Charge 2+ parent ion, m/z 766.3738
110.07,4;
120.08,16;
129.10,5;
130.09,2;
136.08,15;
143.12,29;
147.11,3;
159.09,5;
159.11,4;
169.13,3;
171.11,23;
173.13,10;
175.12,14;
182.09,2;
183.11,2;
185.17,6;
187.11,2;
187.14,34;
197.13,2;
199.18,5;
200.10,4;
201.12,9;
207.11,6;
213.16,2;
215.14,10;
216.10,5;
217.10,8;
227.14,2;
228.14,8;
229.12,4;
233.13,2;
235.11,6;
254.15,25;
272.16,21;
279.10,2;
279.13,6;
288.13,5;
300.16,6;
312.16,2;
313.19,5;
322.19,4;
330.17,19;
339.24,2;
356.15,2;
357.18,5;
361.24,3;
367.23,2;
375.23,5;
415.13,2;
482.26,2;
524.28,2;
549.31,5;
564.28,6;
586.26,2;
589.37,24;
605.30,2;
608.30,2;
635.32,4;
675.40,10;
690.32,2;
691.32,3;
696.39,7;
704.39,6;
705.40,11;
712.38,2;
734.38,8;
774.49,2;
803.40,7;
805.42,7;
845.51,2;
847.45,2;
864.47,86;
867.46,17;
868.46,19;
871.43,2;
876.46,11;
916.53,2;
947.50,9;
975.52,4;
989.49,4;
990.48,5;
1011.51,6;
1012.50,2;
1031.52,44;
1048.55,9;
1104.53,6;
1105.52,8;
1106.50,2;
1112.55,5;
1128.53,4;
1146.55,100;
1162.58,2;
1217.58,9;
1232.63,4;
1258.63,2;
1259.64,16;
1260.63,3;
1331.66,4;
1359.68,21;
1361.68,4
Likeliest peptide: FSANTM[Oxidation]PAFNIFR
Confidence: high
PTMs: oxidation on M6
Elemental formula: C70H102N18O19S
Monoisotopic mass: 1530.7289 Da
Precursor mass error: +2.7 ppm
Share of listed intensity explained: 31%
Cleavages seen: 8 of 12
Species: Sordaria macrospora
Neutral mass: 1530.733 Da
Residues whose order the peaks leave open: F1-S2, A3-N4, P7-A8, N10-I11
Identified fragments:
1146.55,b(11)-CH4SO
864.47,y(7)
120.08,imm. F
175.12,y(1)
217.10,b(2)-H2O
734.38,precursor-CH4SO^2
696.39,y(5)
1011.51,y(8)
235.11,b(2)
207.11,a(2)
288.13,b(3)-H2O
1112.55,y(9)
549.31,y(4)
322.19,y(2)
847.45,y(7)-NH3

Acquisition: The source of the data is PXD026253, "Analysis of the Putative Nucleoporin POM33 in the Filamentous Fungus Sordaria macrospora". Species: Sordaria macrospora. The study asks which proteins interact with the putative nucleoporin POM33 in Sordaria macrospora, and whether it anchors the STRIPAK complex. TagRFP-T pulldowns from a POM33-TagRFP-T complemented deletion strain were compared with a free TagRFP-T control strain, with three biological replicates in two independent experiments, followed by label-free quantification. The proteins underwent trypsin digestion. These spectra were measured on Q Exactive HF. Fragment peaks have been charge-reduced to 1+ wherever their charge could be determined.